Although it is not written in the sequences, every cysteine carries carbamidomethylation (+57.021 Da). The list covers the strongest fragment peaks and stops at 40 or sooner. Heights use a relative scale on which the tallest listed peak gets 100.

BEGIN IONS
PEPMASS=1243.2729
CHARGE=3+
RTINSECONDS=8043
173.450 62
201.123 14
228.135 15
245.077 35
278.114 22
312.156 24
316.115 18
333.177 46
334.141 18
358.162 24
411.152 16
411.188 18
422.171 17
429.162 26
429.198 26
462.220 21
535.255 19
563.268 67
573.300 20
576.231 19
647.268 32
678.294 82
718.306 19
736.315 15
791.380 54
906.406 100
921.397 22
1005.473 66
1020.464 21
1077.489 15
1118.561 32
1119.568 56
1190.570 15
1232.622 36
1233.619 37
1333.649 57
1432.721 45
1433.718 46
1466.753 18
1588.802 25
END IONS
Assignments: 906.406: y8; 678.294: y6; 563.268: y5; 1005.473: y9; 1333.649: y12; 791.380: y7; 1433.718: y13 iso1; 333.177: y3; 1432.721: y13; 245.077: internal DE; 647.268: b6-H2O; 1118.561: y10; 429.198: internal LADE; 429.162: b4-H2O; 1588.802: y15; 358.162: internal DEL; 921.397: b9; 278.114: internal NY; 1020.464: b10; 462.220: y4; 576.231: b5-H2O; 718.306: b7-H2O; 334.141: internal DFA; 316.115: internal ADE; 736.315: b7; 1190.570: b12; 1077.489: b11; 228.135: internal QV; 201.123: internal VT
Proposed peptide: ETTDFAAGQVGIMLADELNYGVVTNLVDIDTEGEK
Assignment confidence: 99%
Modifications: none
Molecular formula: C161H255N39O60S
Calculated mass: 3726.7822 Da
Mass error: +3.9 ppm
Bond coverage: 16 of 34
From protein: Electron transfer flavoprotein beta-subunit (FN1534, Q8RIN7)
Residues: 126-160
Organism: Fusobacterium nucleatum
Precursor neutral mass: 3726.797 Da
Residues the ladder does not order: E1-A7, G8-Q9, M13-Y20, G21-V22, T24-N25, G33-K35

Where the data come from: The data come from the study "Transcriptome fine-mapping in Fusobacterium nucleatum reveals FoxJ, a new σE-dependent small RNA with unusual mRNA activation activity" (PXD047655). Material from Fusobacterium nucleatum subsp. nucleatum ATCC 23726 was analysed. Experimental condition: strain: ATCC 23726; material: cells; genome: NZ_CP028109.1. Enzyme used for proteolysis: trypsin. Acquired on Orbitrap Fusion with HCD.